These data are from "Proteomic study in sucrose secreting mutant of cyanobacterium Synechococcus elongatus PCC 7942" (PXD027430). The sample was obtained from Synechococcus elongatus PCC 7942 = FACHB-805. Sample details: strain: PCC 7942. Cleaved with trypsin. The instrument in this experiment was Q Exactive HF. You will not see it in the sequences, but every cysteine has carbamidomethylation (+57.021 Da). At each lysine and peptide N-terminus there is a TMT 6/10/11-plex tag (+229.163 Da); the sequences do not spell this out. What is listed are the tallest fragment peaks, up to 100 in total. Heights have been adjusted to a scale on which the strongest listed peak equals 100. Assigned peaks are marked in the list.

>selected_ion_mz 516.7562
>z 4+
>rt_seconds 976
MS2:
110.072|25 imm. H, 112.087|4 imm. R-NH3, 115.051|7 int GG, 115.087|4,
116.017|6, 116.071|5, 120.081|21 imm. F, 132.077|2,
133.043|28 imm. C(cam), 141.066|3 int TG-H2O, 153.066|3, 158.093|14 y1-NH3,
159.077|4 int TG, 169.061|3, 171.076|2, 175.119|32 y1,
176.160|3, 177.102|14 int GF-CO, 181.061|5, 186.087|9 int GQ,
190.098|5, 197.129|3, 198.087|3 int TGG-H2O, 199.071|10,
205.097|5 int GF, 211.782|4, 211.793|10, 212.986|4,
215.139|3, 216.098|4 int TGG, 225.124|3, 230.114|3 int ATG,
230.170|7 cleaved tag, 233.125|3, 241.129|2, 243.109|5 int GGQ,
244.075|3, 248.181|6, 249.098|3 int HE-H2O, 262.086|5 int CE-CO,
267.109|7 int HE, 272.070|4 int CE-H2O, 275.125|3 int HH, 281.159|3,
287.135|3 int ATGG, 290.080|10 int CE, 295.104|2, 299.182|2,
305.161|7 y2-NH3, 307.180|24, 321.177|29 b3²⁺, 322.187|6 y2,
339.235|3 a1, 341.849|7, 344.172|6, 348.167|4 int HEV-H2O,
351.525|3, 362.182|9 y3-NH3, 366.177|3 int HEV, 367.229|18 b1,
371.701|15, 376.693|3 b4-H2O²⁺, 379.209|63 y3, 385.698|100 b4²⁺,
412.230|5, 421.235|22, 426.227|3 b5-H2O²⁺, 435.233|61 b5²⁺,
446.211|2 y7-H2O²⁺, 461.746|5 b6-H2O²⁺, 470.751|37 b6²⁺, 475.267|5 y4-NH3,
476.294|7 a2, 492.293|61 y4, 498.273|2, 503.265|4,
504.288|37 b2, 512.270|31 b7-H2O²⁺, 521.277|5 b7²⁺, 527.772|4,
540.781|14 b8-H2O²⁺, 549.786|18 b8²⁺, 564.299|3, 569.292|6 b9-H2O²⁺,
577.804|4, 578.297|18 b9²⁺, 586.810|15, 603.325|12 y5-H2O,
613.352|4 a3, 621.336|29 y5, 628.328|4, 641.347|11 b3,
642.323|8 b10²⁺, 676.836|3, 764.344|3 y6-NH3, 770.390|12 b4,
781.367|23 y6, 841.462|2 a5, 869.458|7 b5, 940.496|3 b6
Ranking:
- HHHEVATGGQCELGFR: secure, 99%
Modifications: only the fixed ones | Mass error: -0.1 ppm | Intensity explained: 81% | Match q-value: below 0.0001 | Order not shown by the fragments: none